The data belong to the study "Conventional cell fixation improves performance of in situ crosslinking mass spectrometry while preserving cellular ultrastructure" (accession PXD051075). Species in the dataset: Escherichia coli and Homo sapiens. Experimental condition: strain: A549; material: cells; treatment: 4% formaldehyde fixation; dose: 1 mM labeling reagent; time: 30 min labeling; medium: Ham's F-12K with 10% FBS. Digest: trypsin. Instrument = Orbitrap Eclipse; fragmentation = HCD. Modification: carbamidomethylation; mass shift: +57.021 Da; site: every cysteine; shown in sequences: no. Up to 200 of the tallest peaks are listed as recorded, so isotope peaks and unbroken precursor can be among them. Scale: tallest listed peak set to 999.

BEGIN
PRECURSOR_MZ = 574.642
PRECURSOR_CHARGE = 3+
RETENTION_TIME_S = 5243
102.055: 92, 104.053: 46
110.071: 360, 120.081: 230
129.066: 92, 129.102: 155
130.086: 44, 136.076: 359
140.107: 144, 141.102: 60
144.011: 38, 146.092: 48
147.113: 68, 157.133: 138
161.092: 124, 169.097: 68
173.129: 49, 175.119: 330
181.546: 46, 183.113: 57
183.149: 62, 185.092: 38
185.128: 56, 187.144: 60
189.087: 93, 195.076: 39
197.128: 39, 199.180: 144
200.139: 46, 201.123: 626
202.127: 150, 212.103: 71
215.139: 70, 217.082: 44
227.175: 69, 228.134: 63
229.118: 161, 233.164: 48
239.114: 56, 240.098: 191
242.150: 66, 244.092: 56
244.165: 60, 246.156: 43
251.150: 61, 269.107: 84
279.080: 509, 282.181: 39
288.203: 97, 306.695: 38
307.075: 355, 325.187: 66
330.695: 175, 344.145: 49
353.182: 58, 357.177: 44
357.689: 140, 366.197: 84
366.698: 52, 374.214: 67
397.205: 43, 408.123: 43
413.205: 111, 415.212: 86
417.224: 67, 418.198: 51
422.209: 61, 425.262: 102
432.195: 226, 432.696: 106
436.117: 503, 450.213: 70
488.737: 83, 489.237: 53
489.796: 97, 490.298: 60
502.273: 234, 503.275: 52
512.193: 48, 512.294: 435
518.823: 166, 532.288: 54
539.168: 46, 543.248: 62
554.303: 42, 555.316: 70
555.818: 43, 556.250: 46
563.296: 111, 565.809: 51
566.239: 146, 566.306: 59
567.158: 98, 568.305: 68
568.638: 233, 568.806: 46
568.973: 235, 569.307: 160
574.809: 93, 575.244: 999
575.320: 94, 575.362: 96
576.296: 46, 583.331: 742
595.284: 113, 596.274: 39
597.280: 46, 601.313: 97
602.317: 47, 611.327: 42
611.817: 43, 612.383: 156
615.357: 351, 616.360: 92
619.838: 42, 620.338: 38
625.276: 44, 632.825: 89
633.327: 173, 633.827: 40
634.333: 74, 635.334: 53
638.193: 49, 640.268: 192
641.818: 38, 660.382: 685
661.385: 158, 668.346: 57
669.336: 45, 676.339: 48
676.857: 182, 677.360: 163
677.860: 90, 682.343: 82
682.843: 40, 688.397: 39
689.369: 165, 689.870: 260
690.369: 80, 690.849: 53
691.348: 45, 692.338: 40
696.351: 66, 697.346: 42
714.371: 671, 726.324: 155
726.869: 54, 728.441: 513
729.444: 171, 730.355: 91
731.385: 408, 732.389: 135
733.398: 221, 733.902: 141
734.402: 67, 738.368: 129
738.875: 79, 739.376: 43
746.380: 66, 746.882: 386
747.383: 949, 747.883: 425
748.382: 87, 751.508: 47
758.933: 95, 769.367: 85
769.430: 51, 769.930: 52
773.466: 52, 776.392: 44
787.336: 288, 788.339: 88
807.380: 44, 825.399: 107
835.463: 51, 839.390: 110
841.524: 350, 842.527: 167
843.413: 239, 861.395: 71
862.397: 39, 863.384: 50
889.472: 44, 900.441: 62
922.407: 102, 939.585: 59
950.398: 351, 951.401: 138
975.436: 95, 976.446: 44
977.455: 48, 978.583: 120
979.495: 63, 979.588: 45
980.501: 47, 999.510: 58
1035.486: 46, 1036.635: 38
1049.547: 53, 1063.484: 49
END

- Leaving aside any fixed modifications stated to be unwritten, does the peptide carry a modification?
  Negative.

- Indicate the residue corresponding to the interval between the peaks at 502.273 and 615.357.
  Between the peaks lies a gap of 113.084, matching leucine or isoleucine (L/I), for which the residue mass is 113.084.

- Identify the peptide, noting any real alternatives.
  QQINEMHLLIQQAR, almost certain, 99%

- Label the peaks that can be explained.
  728.441 (y6), 110.071 (Imm-H), 615.357 (y5), 841.524 (y7), 175.119 (y1), 568.973 (parent-18^3 13C), 502.273 (y4), 568.638 (parent-18^3), 432.195 (b7-18^2), 733.398 (y12^2), 240.098 (b2-17), 676.857 (y11^2), 729.444 (y6 13C), 842.527 (y7 13C), 677.360 (y11^2 13C), 569.307 (parent-18^3 13C2), 726.324 (b6-18), 733.902 (y12^2 13C), 978.583 (y8), 595.284 (b5-18), 432.696 (b7-18^2 13C), 489.796 (y8^2), 616.360 (y5 13C), 102.055 (Imm-E), 677.860 (y11^2 13C2), 488.737 (b8-18^2), 555.316 (y9^2), 734.402 (y12^2 13C2), 374.214 (y3), 490.298 (y8^2 13C), 353.182 (b3-17), 668.346 (y11-17^2), 239.114 (b2-18), 489.237 (b8-18^2 13C), 503.275 (y4 13C), 863.384 (b7-18), 977.455 (b8-17), 512.193 (internal-NEMH), 104.053 (Imm-M), 979.588 (y8 13C), 357.177 (internal-INE), 555.818 (y9^2 13C), 246.156 (y2), 611.327 (y10-17^2), 619.838 (y10^2), 620.338 (y10^2 13C)

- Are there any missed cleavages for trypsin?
  Missed cleavages: none.